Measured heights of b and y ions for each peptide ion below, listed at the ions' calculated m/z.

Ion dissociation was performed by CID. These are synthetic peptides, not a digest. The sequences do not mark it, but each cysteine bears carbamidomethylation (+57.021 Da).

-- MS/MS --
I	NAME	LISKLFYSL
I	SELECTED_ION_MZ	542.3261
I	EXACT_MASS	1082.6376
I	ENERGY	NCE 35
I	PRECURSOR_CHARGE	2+
MZ & rel_int & assignment \\
219.134 & 93 & y2 \\
227.175 & 223 & b2 \\
278.197 & 1 & b5++ \\
314.207 & 17 & b3 \\
351.731 & 1 & b6++ \\
382.197 & 129 & y3 \\
429.242 & 6 & y7++ \\
433.263 & 6 & b7++ \\
442.302 & 28 & b4 \\
476.779 & 73 & b8++ \\
485.784 & 18 & y8++ \\
529.266 & 52 & y4 \\
555.386 & 57 & b5 \\
642.350 & 23 & y5 \\
702.455 & 209 & b6 \\
770.445 & 27 & y6 \\
857.477 & 1000 & y7 \\
865.518 & 178 & b7 \\
952.550 & 92 & b8 \\
970.561 & 21 & y8 \\

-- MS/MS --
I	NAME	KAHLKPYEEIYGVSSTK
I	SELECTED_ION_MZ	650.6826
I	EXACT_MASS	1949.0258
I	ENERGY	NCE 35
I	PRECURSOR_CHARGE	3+
MZ & rel_int & assignment \\
200.139 & 15 & b2 \\
248.160 & 16 & y2 \\
261.150 & 28 & y5++ \\
289.661 & 3 & y6++ \\
289.692 & 3 & b5++ \\
335.193 & 35 & y3 \\
337.198 & 49 & b3 \\
338.219 & 18 & b6++ \\
371.193 & 37 & y7++ \\
419.750 & 46 & b7++ \\
422.225 & 132 & y4 \\
427.735 & 17 & y8++ \\
450.282 & 151 & b4 \\
484.272 & 135 & b8++ \\
492.256 & 16 & y9++ \\
521.293 & 93 & y5 \\
548.793 & 192 & b9++ \\
556.777 & 15 & y10++ \\
578.314 & 730 & y6 \\
578.377 & 730 & b5 \\
605.335 & 463 & b10++ \\
675.430 & 12 & b6 \\
686.835 & 523 & y12++ \\
686.867 & 523 & b11++ \\
715.377 & 99 & b12++ \\
741.378 & 1000 & y7 \\
750.883 & 165 & y13++ \\
764.912 & 125 & b13++ \\
807.425 & 135 & y14++ \\
808.428 & 104 & b14++ \\
838.493 & 47 & b7 \\
851.944 & 30 & b15++ \\
854.462 & 232 & y8 \\
875.954 & 582 & y15++ \\
902.467 & 88 & b16++ \\
911.473 & 461 & y16++ \\
967.536 & 49 & b8 \\
983.504 & 145 & y9 \\
1096.579 & 45 & b9 \\
1112.547 & 58 & y10 \\
1209.663 & 21 & b10 \\
1275.610 & 10 & y11 \\
1372.663 & 73 & y12 \\
1372.726 & 73 & b11 \\
1500.758 & 8 & y13 \\
1528.816 & 1 & b13 \\
1613.842 & 2 & y14 \\
1615.848 & 1 & b14 \\

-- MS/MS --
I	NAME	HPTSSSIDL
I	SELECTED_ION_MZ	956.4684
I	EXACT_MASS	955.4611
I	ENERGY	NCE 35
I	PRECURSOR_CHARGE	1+
MZ & rel_int & assignment \\
336.167 & 7 & b3 \\
360.213 & 37 & y3 \\
423.199 & 38 & b4 \\
447.245 & 11 & y4 \\
510.231 & 47 & b5 \\
534.277 & 92 & y5 \\
597.263 & 66 & b6 \\
621.309 & 69 & y6 \\
710.347 & 238 & b7 \\
722.357 & 702 & y7 \\
819.409 & 1000 & y8 \\
825.374 & 966 & b8 \\